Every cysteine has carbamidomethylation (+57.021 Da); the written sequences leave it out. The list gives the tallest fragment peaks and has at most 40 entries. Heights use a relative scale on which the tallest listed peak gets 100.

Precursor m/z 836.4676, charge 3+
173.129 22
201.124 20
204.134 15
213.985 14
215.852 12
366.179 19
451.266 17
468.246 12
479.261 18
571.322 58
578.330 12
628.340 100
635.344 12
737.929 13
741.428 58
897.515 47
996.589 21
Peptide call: SLIDGLSFSLPPNGIVGVIGPNGVGK [very likely]
Modifications: none
Chemical formula: C114H187N29O34
Calculated mass: 2506.3795 Da
Intensity explained: 88%
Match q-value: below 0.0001
From protein: Energy-dependent translational throttle protein EttA (ettA, A0ACD4B1E5)
Residues: 336-361
Observed mass: 2506.381 Da
Stretches of unproven order: S1-L2, I3-L10, P11-I15, G17-V18, P21-V24, G25-K26
Ions assigned: 173.129 a2, 201.124 b2, 204.134 y2, 366.179 int. PPNG, 468.246 b5-H2O, 479.261 int. PPNGI, 571.322 y6, 578.330 int. PPNGIV, 628.340 y7, 737.929 y16 2+, 741.428 y8, 897.515 y10, 996.589 y11

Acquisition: Sample: Microbacterium sp. The sample: strain: Viu2A. The proteins underwent trypsin digestion. Recorded on Q Exactive HF.